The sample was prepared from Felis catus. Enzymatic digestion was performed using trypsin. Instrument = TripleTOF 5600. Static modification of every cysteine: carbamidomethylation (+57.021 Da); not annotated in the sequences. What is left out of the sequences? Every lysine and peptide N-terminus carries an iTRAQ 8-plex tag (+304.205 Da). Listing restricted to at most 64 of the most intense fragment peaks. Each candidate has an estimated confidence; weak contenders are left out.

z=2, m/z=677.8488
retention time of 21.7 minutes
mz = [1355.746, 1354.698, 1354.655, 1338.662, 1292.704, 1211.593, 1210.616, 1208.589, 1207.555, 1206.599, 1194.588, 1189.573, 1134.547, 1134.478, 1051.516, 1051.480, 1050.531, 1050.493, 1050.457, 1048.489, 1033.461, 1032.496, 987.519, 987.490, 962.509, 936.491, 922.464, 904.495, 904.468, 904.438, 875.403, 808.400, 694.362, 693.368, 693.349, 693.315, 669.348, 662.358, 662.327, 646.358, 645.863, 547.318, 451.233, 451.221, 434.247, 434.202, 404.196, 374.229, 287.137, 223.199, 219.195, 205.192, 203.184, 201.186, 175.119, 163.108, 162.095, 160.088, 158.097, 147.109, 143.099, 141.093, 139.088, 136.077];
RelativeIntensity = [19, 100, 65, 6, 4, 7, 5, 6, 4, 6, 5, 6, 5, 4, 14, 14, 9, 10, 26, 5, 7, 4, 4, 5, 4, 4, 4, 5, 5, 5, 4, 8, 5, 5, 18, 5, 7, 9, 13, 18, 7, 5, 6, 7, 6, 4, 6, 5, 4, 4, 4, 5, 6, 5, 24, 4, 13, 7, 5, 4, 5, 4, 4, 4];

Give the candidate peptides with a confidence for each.
- NQDLEFER, 0.90

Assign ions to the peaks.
{"y1": 175.119, "y3": 451.233, "y5": 693.349, "y6": 808.400, "b2": 547.318, "b5": 904.468, "b6": 1051.516, "y2-17": 287.137, "y3-17": 434.202, "parent-17(2+)": 669.348, "parent": 1354.698}

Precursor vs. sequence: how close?
Calculated m/z: 677.8489; error: -0.1 ppm.

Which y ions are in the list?
y1, y3, y5 and y6.

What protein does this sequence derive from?
Iron-responsive element-binding protein 1 (ACO1, A0ABI7X6T6), residues 142 to 149.